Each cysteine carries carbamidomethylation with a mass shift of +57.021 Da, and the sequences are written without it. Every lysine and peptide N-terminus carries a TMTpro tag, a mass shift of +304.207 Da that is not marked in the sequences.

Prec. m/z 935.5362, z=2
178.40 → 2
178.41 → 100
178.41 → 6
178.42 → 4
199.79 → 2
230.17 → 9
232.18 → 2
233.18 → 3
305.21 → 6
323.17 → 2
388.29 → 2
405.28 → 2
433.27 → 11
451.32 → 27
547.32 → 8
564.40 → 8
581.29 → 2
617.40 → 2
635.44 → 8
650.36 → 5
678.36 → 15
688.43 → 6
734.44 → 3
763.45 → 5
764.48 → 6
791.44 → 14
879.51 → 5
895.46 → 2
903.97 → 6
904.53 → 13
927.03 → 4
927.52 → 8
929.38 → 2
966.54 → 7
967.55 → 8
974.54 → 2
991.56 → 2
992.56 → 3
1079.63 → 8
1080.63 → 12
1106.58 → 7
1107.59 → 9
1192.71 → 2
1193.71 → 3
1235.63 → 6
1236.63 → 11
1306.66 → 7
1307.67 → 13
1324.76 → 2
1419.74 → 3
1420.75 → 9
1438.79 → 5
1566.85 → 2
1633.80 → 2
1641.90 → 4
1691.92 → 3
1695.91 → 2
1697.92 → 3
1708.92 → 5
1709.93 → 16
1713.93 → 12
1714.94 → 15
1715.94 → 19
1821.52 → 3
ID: QNMILSDEAIK
Confidence: near certain, 99%
Mods: only the fixed ones
Theoretical neutral mass: 1869.0527 Da
Share of listed intensity explained: 41%
Backbone bonds with an ion: 10 of 10
Precursor neutral mass: 1869.058 Da
Peaks accounted for: 305.21 (whole tag) | 405.28 (a1+) | 433.27 (b1+) | 451.32 (y1+) | 547.32 (b2+) | 564.40 (y2+) | 635.44 (y3+) | 650.36 (a3+) | 678.36 (b3+) | 763.45 (a4+) | 764.48 (y4+) | 791.44 (b4+) | 879.51 (y5+) | 904.53 (b5+) | 927.03 (precursor-NH3++) | 927.52 (precursor-NH3++ iso1) | 966.54 (y6+) | 967.55 (y6+ iso1) | 991.56 (b6+) | 1079.63 (y7+) | 1106.58 (b7+) | 1107.59 (b7+ iso1) | 1192.71 (y8+) | 1193.71 (y8+ iso1) | 1235.63 (b8+) | 1306.66 (b9+) | 1419.74 (b10+)

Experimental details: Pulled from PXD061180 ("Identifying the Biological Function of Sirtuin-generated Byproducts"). The specimen is from Homo sapiens. Sample details: strain: HCT116; material: cell lysate; extract: soluble fraction after 48-58 °C heat gradient; multiplexed treatments: water control, O-acetyl-ADP-ribose, ADP-ribose, nicotinamide, NAD, AMP (1 mM each). Digestion: trypsin. Peptides were fragmented with HCD and the spectra were recorded on Orbitrap Fusion Lumos.